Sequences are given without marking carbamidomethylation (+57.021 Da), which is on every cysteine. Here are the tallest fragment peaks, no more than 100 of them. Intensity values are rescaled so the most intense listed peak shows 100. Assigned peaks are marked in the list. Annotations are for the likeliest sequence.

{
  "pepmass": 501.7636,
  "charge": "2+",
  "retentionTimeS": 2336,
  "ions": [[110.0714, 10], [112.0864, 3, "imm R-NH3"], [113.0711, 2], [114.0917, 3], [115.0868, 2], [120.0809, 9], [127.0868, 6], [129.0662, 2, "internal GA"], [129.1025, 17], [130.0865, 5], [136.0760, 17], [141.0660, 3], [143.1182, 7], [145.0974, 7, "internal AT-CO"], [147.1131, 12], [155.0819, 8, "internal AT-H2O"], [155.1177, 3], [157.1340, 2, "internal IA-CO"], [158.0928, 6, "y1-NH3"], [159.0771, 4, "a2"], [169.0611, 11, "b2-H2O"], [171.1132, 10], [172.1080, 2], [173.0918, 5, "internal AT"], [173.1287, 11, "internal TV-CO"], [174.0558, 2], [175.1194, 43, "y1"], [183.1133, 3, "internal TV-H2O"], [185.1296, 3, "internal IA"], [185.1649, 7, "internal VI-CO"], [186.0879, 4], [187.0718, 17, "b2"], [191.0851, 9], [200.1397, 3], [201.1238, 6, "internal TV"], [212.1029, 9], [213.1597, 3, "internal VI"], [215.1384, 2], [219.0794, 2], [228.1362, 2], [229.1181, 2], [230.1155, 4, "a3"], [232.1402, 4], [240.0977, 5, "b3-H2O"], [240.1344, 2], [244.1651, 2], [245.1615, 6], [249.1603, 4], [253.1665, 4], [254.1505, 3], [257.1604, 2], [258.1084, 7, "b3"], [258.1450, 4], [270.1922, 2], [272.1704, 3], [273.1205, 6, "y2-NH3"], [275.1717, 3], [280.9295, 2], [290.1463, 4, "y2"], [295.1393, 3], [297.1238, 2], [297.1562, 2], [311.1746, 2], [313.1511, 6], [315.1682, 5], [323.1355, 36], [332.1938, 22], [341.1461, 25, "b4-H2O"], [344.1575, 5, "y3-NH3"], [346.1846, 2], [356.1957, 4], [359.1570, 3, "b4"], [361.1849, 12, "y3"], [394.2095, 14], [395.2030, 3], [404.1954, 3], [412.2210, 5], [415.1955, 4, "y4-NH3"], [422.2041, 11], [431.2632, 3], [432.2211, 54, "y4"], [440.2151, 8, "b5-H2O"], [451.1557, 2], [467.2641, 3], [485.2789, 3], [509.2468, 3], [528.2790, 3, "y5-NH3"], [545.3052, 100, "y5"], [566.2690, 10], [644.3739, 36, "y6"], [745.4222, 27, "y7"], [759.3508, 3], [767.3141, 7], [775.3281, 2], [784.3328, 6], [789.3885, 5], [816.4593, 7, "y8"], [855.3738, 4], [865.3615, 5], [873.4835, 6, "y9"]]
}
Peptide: EGATVIAADR, 0.99
PTMs: none | Molecular formula: C41H71N13O16 | Error: -1.5 ppm | Matched intensity: 56% | Backbone bonds with an ion: 9 of 9 | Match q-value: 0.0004

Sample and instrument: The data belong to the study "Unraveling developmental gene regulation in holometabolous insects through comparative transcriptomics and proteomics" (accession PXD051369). The specimen is from Bombyx mori. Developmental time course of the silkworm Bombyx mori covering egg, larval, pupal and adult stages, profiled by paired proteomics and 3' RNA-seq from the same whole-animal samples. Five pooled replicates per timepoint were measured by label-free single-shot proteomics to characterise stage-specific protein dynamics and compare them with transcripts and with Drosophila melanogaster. Sample details: material: whole animal; time: pupa, day 3 post-pupation; stage: pupa. The proteins were cleaved with trypsin. Acquisition: HCD on Orbitrap Exploris 480.